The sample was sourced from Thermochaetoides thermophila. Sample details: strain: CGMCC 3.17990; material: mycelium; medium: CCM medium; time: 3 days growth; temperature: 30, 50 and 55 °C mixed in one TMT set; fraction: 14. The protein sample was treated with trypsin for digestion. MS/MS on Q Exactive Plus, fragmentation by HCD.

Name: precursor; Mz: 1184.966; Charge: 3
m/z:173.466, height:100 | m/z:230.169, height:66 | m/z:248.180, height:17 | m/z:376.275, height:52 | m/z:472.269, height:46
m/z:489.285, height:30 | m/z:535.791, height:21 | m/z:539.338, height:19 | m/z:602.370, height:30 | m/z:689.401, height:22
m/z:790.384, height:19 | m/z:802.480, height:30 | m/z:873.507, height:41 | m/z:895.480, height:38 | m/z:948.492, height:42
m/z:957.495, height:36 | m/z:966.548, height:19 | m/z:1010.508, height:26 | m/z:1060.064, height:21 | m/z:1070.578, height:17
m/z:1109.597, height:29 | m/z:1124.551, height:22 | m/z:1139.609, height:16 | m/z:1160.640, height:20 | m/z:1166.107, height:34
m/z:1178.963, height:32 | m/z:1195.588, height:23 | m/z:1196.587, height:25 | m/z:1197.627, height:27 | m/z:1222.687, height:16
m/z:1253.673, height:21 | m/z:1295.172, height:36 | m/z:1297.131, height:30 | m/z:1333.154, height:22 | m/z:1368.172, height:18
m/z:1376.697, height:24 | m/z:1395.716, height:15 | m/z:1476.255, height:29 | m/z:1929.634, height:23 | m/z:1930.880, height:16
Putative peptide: [+229.1629]-STAISLYGSLPDEEDLK[+229.1629]DIVGQESNGK[+229.1629] [99%]
PTMs: a TMT 6/10/11-plex tag on the N-terminus, a TMT 6/10/11-plex tag on K17 and a TMT 6/10/11-plex tag on K27 | Formula: C146[13C]12H257N34[15N]3O54 | Matched intensity: 45% | Bonds covered: 13 of 26 | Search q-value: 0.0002 | From protein: Elongation factor 2 (CTHT_0033570, G0S5T7) | Organism: Chaetomium thermophilum | Neutral mass: 3551.876 Da | Residues the ladder does not order: S1-A3, Y7-S9, P11-D12, E13-D15, L16-K17, G21-G26
Fragment ions:
  230.169 whole tag
  376.275 y1
  948.492 y7
  873.507 y12 2+
  1166.107 y17 2+
  1178.963 p-H2O 3+
  489.285 b3
  602.370 b4
  802.480 b6
  1109.597 b9
  1476.255 y23 2+
  689.401 b5
  1253.673 b19 2+
  1060.064 y15 2+
  1160.640 y9
  1139.609 b17 2+
  1222.687 b10